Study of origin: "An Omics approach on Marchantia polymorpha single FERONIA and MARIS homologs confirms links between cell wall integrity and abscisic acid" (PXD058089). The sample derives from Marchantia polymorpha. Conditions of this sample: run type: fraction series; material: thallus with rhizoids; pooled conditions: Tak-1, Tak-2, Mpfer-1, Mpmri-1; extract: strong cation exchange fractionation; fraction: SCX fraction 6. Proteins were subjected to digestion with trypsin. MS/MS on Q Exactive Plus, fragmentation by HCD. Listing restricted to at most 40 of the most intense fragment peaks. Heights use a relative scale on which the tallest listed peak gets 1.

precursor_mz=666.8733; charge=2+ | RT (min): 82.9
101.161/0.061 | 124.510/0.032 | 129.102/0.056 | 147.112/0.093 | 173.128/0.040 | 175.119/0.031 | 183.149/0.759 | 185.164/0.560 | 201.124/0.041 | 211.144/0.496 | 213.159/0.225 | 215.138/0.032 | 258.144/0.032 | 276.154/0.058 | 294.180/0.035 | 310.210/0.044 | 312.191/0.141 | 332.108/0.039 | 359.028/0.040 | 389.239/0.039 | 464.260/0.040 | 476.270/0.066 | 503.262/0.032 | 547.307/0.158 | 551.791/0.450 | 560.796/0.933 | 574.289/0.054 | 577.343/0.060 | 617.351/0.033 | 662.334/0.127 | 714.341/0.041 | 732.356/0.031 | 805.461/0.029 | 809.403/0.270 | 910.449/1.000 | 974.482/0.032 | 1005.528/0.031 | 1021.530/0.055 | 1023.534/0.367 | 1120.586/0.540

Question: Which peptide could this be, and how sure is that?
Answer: VLPLTFDASLEK
Reliability: near certain

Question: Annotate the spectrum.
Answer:
mz,ion
129.102,y1-18
147.112,y1
173.128,internal SL-28
183.149,internal LP-28
185.164,a2
201.124,internal SL
211.144,internal LP
213.159,b2
215.138,internal LT
258.144,y2-18
276.154,y2
294.180,internal PLT-18
310.210,b3
312.191,internal PLT
389.239,y3
476.270,y4
503.262,y9-18^2
547.307,y5
551.791,y10-18^2
560.796,y10^2
574.289,internal PLTFD
662.334,y6
809.403,y7
910.449,y8
1005.528,y9-18
1023.534,y9
1120.586,y10